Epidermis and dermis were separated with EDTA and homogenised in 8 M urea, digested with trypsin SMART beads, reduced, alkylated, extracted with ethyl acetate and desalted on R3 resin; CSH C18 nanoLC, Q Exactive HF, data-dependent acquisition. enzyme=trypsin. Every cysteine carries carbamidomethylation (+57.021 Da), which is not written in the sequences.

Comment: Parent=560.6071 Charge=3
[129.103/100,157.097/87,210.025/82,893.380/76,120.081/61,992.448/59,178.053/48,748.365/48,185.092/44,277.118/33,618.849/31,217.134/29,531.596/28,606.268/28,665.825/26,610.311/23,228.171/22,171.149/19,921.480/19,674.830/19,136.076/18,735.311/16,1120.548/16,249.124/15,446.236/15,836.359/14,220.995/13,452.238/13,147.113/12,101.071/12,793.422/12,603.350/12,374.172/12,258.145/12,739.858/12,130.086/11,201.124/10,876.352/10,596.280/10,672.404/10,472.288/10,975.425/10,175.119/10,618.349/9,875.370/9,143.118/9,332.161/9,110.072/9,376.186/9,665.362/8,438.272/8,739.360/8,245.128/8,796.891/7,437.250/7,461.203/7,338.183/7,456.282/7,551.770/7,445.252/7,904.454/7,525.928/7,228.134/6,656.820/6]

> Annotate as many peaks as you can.
y1 +K at 147.113, y4 +GNQ at 446.236, y5 +C at 606.268, y6 +E at 735.311, y7 +T at 836.359, y8 +G at 893.380, y9 +V at 992.448, y10 +K at 1120.548, y11^2+ +V at 610.311, y12^2+ +E at 674.830, y13^2+ +F at 748.365, y14^2+ +P at 796.891, y14^3+ at 531.596, b2 +SP at 185.092, b3 +F at 332.161, b4 +E at 461.203, y1-H2O at 129.103, y1-NH3 at 130.086, y2-NH3 at 258.145, y8-H2O at 875.370, y8-NH3 at 876.352, y9-NH3 at 975.425, y10-H2O^2+ at 551.770, y12-H2O^2+ at 665.825, y13-H2O^2+ at 739.360, y13-NH3^2+ at 739.858, a2 at 157.097, int PF-CO at 217.134, int VK at 228.171, int PF at 245.128, int FE-CO at 249.124, int FE at 277.118, int PFE at 374.172, int FEV at 376.186, int EVKV at 456.282, imm Q at 101.071, imm F at 120.081

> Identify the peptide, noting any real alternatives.
1. SPFEVKVGTECGNQK 99%